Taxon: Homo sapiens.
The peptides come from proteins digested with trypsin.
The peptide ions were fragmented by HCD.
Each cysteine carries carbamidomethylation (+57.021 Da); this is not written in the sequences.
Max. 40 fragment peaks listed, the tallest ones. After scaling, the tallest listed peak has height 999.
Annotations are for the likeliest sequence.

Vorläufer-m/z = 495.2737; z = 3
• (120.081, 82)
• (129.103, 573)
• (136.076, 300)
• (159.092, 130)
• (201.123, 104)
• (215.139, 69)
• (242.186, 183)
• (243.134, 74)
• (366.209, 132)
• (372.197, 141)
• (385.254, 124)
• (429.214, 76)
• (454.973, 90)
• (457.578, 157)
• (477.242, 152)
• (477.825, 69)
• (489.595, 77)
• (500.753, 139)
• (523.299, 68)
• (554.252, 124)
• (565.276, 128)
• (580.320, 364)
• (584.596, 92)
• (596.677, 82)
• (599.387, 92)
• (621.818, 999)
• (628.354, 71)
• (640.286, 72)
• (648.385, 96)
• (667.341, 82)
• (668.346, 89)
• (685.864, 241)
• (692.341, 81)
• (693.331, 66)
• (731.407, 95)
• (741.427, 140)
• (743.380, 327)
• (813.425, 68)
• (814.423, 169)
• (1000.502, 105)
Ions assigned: 523.299 y4, 580.320 y5, 743.380 y6, 372.197 y6^2, 814.423 y7, 1000.502 y8, 500.753 y8^2, 565.276 y9^2, 621.818 y10^2, 685.864 y11^2, 457.578 y11^3, 242.186 b2, 741.427 b6, 129.103 y1-H2O, 489.595 prec-NH3^3, 215.139 int. LE-CO, 243.134 int. LE, 429.214 int. LEW, 136.076 Imm-Y, 159.092 Imm-W
Top hit: LKLEWAYGYRGK (secure, 99%)
PTMs: none | Monoisotopic mass: 1482.7983 Da | Precursor mass error: +0.6 ppm | Share of listed intensity explained: 71% | Organism: Homo sapiens